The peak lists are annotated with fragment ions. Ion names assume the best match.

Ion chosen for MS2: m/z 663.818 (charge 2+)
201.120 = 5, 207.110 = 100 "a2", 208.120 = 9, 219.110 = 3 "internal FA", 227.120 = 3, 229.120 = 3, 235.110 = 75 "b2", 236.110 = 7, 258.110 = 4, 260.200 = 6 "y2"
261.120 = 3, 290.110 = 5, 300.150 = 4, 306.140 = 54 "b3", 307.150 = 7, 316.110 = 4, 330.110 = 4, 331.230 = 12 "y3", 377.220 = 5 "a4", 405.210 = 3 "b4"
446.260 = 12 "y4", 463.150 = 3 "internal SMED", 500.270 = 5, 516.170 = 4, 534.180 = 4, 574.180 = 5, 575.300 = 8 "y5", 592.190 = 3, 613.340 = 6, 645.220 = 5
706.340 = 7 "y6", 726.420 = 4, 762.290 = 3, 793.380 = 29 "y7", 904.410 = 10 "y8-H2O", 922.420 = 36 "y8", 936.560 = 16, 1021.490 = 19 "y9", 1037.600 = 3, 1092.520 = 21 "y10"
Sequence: SFAVESMEDALK (0.99)
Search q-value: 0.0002; Protein: Carbamoyl-phosphate synthase [ammonia], mitochondrial (Cps1, P07756); Protein's organism: Rattus norvegicus; Termini: one end was not made by the enzyme; Order not fixed by the main ion series: S1-F2, L11-K12

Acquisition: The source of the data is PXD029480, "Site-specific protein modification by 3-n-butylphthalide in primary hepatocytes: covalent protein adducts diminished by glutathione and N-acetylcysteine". Sample organism: Rattus norvegicus. The enzyme used for digestion was trypsin. Run on Q Exactive HF-X.